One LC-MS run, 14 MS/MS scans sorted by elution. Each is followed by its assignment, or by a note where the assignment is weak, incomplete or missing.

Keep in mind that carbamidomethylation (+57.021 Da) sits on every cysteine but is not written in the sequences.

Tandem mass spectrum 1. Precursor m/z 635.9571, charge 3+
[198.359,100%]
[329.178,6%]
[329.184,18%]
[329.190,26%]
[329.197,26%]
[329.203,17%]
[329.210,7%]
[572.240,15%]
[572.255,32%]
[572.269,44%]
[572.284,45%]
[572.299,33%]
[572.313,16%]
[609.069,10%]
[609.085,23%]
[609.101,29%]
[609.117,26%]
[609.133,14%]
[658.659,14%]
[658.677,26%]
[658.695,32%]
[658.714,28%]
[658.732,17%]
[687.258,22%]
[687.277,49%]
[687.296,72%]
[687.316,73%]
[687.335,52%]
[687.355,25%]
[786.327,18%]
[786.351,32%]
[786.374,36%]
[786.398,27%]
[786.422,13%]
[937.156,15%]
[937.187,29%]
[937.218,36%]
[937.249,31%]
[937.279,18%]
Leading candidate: KNGEKEGTEM[Oxidation]VDNEGPR
Match confidence: 0.85
Bond coverage: 4 of 16
Observed mass: 1904.849 Da
Fragment ions:
329.190 → y3
572.284 → y5
687.296 → y6
786.374 → y7

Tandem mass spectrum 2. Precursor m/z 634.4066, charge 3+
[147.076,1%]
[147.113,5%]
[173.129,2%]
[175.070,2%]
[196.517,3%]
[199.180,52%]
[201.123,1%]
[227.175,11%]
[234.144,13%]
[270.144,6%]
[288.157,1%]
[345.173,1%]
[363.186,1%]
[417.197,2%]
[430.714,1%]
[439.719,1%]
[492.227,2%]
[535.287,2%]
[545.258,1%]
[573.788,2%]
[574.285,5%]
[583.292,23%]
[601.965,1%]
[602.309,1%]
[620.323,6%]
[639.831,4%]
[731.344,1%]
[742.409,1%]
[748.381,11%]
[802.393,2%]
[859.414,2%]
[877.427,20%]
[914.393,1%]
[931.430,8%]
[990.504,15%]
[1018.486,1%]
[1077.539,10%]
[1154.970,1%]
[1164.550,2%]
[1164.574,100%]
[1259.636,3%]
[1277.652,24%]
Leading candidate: no peptide assigned
Observed mass: 1900.198 Da

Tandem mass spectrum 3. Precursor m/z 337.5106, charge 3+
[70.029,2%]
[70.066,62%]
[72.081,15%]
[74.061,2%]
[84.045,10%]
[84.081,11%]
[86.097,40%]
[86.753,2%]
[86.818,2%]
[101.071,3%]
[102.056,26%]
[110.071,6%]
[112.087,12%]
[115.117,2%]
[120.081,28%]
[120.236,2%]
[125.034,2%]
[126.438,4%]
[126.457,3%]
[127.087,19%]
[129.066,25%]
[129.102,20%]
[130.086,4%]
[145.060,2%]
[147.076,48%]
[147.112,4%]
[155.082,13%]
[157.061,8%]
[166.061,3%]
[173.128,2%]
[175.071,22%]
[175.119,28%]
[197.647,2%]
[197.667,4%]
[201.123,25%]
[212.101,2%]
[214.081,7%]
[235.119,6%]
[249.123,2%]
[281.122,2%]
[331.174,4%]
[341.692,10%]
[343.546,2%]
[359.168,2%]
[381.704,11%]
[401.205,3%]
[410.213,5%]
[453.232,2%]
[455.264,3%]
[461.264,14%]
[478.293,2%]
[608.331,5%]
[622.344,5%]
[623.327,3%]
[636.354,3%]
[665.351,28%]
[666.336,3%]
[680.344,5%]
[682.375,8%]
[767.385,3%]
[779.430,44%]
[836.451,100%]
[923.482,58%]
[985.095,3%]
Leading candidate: none found
Observed mass: 1009.510 Da

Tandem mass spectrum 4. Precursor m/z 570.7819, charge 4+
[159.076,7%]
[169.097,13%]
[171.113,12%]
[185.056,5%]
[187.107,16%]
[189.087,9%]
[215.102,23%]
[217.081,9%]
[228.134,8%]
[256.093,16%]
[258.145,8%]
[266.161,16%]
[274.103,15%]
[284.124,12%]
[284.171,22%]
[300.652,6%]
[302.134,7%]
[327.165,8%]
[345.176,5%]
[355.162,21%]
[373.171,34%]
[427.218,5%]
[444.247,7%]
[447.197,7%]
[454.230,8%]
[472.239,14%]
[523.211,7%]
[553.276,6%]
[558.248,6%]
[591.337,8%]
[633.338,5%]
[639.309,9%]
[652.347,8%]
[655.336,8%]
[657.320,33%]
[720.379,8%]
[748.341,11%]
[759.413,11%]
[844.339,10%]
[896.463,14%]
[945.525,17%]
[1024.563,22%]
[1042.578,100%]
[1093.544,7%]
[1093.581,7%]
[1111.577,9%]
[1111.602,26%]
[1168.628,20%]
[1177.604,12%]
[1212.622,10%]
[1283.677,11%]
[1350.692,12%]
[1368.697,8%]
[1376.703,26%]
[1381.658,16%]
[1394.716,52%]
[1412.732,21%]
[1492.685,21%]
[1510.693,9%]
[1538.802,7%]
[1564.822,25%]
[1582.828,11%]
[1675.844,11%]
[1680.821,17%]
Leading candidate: unassigned
Observed mass: 2279.098 Da

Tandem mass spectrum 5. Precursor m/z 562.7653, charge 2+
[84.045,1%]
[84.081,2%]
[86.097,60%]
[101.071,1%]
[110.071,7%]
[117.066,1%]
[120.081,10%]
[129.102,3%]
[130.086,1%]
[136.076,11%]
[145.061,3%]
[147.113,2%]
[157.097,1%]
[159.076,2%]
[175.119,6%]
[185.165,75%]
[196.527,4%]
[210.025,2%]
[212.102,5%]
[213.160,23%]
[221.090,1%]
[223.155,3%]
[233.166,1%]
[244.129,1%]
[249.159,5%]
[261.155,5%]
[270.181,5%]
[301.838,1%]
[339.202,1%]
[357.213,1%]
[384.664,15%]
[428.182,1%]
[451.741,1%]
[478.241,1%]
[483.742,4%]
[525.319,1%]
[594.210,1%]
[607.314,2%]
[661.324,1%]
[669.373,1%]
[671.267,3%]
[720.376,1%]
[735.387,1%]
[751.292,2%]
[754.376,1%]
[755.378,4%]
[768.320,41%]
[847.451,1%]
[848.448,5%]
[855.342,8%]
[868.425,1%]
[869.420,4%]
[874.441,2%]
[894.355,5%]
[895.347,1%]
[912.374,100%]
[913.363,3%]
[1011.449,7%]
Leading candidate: unidentified
Observed mass: 1123.516 Da

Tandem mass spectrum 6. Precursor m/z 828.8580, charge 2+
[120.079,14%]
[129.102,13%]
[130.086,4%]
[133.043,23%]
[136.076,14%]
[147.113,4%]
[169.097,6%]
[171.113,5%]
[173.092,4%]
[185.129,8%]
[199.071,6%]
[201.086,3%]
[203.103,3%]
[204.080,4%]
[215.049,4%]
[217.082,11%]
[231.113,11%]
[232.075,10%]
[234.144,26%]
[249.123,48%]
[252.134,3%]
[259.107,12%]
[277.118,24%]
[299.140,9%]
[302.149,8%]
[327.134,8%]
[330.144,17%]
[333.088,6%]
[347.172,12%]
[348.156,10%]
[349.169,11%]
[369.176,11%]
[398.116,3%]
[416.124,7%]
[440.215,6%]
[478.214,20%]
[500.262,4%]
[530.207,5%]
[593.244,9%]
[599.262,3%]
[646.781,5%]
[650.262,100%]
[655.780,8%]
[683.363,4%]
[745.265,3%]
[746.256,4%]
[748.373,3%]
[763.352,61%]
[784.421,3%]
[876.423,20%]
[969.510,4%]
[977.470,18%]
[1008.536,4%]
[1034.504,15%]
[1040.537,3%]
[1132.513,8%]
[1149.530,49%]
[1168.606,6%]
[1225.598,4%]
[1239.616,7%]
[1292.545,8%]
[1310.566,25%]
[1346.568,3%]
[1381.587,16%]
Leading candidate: no reliable match
Observed mass: 1655.701 Da

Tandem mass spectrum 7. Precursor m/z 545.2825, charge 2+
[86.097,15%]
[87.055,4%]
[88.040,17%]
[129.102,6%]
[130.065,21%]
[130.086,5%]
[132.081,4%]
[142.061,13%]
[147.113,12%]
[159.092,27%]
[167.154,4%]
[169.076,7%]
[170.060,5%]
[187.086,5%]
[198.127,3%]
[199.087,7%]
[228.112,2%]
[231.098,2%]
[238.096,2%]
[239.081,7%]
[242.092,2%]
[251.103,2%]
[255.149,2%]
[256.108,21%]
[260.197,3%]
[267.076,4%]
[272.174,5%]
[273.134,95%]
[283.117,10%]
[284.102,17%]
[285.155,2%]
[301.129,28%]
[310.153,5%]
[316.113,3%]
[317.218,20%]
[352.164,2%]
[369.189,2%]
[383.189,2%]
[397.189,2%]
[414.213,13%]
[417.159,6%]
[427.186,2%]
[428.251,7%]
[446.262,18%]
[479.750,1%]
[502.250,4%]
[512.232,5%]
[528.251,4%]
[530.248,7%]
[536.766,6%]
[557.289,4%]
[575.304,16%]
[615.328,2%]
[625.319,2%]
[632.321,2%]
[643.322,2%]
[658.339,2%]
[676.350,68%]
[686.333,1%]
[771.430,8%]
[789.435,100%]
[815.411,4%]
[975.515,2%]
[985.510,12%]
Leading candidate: no peptide assigned
Observed mass: 1088.550 Da

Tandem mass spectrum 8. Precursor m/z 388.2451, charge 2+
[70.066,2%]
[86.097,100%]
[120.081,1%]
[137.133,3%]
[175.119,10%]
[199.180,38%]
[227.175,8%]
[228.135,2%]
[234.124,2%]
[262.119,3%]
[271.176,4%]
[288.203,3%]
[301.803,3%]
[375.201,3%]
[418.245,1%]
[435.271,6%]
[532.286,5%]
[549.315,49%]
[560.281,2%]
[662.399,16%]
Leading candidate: LLGFGIR
Match confidence: 0.65
Lower-ranked matches: LLGGFIR - 0.05
The order of two neighbouring residues is in doubt.
Observed mass: 774.476 Da
Fragment ions (first sequence):
86.097 → imm. L/I
120.081 → imm. F
175.119 → y1
199.180 → a2
227.175 → b2
262.119 → internal GFG
271.176 → y2-NH3
288.203 → y2
375.201 → internal LGFG
532.286 → y5-NH3
549.315 → y5
662.399 → y6

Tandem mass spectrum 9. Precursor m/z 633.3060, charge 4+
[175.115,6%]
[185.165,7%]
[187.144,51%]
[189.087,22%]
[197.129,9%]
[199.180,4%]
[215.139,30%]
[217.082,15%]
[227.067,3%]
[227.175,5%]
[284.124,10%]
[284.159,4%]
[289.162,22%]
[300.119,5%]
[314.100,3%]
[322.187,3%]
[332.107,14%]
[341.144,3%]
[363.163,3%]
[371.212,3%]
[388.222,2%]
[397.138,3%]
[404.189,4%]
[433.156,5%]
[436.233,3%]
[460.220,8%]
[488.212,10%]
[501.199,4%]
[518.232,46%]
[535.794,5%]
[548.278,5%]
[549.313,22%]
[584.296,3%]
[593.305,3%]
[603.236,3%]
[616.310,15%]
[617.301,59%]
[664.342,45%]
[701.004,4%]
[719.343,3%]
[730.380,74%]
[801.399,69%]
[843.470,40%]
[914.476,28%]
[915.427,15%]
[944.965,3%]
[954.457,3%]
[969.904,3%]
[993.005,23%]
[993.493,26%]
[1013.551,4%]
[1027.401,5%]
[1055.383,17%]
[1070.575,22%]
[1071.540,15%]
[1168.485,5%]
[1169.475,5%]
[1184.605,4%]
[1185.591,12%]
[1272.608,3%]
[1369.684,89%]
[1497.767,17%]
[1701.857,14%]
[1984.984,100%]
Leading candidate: no confident match
Observed mass: 2529.195 Da

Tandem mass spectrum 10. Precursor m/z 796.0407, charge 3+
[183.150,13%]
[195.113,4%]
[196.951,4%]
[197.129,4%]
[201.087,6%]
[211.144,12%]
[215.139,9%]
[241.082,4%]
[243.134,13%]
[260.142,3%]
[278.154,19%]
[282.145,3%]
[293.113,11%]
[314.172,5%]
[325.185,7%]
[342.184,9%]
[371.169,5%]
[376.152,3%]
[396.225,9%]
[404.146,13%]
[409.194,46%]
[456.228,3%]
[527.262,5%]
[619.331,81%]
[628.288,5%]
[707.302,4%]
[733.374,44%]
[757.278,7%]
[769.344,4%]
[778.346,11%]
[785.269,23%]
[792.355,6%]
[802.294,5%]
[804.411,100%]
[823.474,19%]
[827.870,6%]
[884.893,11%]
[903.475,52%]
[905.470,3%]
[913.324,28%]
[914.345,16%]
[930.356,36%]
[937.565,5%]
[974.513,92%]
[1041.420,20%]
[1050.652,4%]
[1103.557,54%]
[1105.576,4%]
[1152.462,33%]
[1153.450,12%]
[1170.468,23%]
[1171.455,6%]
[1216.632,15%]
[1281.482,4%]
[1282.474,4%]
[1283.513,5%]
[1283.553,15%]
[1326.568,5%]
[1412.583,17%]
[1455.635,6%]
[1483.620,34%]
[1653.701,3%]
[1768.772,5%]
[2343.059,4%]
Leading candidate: no reliable match
Observed mass: 2385.100 Da

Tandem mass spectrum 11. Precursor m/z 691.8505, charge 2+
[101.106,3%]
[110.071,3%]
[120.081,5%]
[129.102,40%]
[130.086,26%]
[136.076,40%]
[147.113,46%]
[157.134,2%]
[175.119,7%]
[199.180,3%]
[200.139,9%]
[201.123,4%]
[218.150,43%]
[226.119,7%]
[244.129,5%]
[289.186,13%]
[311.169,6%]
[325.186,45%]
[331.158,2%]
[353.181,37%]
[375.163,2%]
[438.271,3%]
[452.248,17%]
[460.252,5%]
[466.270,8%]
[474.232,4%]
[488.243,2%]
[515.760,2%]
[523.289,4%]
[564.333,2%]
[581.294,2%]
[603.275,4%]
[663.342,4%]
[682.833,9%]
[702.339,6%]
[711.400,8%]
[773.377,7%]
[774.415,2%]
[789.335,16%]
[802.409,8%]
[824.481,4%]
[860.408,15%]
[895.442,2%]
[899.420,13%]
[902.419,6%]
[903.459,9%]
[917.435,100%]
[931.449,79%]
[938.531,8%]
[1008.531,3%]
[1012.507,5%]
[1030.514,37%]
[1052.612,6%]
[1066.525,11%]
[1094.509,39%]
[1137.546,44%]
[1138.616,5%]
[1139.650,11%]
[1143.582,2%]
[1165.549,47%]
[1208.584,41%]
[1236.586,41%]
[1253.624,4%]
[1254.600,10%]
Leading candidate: unidentified
Observed mass: 1381.686 Da

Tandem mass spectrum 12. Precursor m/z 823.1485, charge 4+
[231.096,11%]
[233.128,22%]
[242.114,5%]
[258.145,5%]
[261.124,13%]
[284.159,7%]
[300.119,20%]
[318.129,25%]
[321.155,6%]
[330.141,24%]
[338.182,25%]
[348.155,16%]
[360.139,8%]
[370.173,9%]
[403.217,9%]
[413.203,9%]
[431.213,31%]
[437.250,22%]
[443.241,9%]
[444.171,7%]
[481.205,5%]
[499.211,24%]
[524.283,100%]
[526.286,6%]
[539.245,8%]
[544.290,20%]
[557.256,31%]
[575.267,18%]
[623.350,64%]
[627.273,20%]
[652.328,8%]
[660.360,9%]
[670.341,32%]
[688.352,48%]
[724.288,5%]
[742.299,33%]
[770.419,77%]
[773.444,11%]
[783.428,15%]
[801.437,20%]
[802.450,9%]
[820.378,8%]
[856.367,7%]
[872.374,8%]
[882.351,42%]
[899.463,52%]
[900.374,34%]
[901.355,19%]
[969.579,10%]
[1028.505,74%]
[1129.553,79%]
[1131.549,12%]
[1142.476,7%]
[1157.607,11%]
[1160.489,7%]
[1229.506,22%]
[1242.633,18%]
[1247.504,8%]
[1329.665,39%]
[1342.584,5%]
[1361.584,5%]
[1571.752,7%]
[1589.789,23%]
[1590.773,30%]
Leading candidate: none found
Observed mass: 3288.565 Da

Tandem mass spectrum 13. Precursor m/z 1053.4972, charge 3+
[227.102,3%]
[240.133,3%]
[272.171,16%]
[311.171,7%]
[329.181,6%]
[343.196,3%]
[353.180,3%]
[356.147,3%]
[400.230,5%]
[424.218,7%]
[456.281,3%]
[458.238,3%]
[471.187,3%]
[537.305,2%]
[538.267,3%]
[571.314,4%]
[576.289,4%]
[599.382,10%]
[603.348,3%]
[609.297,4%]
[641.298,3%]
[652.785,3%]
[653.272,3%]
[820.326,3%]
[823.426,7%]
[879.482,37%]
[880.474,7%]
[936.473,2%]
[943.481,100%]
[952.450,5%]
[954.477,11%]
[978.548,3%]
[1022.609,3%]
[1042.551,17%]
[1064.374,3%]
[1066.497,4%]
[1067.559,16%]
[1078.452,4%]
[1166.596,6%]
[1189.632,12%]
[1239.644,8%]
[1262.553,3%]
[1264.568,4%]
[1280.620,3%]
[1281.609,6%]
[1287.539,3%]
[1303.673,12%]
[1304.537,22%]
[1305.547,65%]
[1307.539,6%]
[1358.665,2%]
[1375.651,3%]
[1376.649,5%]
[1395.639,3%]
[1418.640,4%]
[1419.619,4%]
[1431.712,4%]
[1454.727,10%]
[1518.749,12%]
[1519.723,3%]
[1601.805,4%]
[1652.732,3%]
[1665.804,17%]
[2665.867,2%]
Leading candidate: no reliable match
Observed mass: 3157.470 Da

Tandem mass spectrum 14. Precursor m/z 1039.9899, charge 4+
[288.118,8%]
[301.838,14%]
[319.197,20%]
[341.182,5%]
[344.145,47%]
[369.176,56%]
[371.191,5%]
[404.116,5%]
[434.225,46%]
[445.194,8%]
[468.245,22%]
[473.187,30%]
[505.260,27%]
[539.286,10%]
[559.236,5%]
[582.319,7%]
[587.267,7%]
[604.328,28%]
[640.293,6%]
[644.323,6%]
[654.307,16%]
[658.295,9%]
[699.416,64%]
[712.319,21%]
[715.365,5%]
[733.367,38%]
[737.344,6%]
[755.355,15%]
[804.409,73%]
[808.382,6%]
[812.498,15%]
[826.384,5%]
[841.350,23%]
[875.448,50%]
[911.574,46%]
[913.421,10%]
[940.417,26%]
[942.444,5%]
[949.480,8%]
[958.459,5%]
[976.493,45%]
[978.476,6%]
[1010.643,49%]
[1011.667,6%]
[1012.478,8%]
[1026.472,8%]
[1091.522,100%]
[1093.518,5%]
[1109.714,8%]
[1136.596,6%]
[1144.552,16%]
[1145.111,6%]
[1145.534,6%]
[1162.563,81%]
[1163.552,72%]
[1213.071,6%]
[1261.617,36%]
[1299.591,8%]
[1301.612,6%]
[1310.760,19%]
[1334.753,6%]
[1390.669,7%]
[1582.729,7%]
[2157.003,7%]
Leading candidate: unknown
Observed mass: 4155.930 Da

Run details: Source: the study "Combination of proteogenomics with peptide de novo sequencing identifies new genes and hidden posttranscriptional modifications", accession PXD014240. The sample was obtained from Sordaria macrospora. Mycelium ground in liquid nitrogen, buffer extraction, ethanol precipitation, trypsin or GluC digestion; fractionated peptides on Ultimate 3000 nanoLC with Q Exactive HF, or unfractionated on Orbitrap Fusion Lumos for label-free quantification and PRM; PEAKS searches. Experimental condition: strain: R19027 (wild type); genotype: wild type; genome: PRJNA391581; material: mycelium; time: 7 days; medium: BMM liquid medium; method: trypsin digestion, pH 8. Proteins were cut into peptides with trypsin.